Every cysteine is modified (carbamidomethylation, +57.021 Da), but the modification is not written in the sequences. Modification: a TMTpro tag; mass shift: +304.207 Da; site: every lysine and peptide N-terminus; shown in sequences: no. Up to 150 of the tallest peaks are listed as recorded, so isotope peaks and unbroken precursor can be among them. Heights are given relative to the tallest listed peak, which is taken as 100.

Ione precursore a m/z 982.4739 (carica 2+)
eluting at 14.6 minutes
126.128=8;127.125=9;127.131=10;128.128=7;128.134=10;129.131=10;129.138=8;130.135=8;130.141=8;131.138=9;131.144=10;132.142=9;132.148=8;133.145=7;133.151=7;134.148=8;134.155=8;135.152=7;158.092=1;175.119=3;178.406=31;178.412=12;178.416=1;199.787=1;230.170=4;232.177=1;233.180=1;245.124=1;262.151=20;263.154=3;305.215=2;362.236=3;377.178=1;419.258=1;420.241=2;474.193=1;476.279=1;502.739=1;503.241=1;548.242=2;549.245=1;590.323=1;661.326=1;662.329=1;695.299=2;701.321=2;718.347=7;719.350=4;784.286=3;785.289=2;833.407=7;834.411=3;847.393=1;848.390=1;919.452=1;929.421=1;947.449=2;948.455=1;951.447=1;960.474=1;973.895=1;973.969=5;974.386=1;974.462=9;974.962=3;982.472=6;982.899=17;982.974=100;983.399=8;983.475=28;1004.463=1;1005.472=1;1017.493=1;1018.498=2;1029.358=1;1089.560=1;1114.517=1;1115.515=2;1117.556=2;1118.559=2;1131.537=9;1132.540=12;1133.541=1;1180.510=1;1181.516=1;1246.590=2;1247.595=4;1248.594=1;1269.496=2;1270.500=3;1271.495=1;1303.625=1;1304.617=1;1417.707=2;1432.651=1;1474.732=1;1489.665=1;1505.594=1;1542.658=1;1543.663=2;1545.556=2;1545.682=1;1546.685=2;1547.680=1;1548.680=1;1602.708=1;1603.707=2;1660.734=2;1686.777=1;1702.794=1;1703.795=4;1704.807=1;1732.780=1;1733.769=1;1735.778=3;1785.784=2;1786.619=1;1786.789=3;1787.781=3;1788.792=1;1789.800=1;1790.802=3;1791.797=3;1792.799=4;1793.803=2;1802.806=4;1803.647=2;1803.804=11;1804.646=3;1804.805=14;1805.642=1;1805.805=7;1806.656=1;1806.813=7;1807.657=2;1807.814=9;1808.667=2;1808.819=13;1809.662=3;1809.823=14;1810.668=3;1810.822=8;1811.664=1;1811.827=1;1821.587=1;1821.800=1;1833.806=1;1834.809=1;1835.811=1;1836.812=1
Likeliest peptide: GGGGGQDNGLEGLGNDSR
P(correct): 99%
Alternatives: none found
Modified residues: only the fixed ones | Monoisotopic mass: 1962.9316 Da | Precursor mass error: +0.8 ppm | Bonds covered: 14 of 17 | Protein's organism: Homo sapiens | Measured neutral mass: 1962.933 Da | Order not shown by the fragments: Q6-D7, G14-N15
Labelled peaks: 126.13 = tag reporter, 127.13 = tag reporter, 127.13 = tag reporter, 128.13 = tag reporter, 128.13 = tag reporter, 129.13 = tag reporter, 129.14 = tag reporter, 130.14 = tag reporter, 130.14 = tag reporter, 131.14 = tag reporter, 131.14 = tag reporter, 132.14 = tag reporter, 132.15 = tag reporter, 133.15 = tag reporter, 133.15 = tag reporter, 134.15 = tag reporter, 134.16 = tag reporter, 135.15 = tag reporter, 158.09 = y1-NH3, 175.12 = y1, 245.12 = y2-NH3, 262.15 = y2, 263.15 = y2 iso1, 305.22 = cleaved tag, 362.24 = b1, 377.18 = y3, 419.26 = b2, 474.19 = y4-NH3, 476.28 = b3, 548.24 = y5, 549.25 = y5 iso1, 590.32 = b5, 661.33 = y6, 662.33 = y6 iso1, 701.32 = y7-NH3, 718.35 = y7, 719.35 = y7 iso1, 833.41 = b7, 834.41 = b7 iso1, 847.39 = y8, 848.39 = y8 iso1, 919.45 = a8, 947.45 = b8, 948.46 = b8 iso1, 960.47 = y9, 982.47 = p++, 1004.46 = b9, 1017.49 = y10, 1018.50 = y10 iso1, 1089.56 = a10, 1114.52 = y11-NH3, 1117.56 = b10, 1118.56 = b10 iso1, 1131.54 = y11, 1132.54 = y11 iso1, 1133.54 = y11 iso2, 1246.59 = b11, 1303.63 = b12, 1304.62 = b12 iso1, 1545.68 = y16, 1602.71 = y17, 1702.79 = b16

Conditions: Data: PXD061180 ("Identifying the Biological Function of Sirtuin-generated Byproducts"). Sample origin: Homo sapiens. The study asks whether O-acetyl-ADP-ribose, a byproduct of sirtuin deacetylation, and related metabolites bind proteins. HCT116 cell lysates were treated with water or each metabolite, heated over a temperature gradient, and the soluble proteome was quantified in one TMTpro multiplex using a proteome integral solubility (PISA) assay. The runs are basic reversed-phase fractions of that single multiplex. Sample conditions: strain: HCT116; material: cell lysate; extract: soluble fraction after 48-58 °C heat gradient; multiplexed treatments: water control, O-acetyl-ADP-ribose, ADP-ribose, nicotinamide, NAD, AMP (1 mM each). The sample was digested using trypsin. The instrument in this experiment was Orbitrap Fusion Lumos; ions were fragmented by HCD.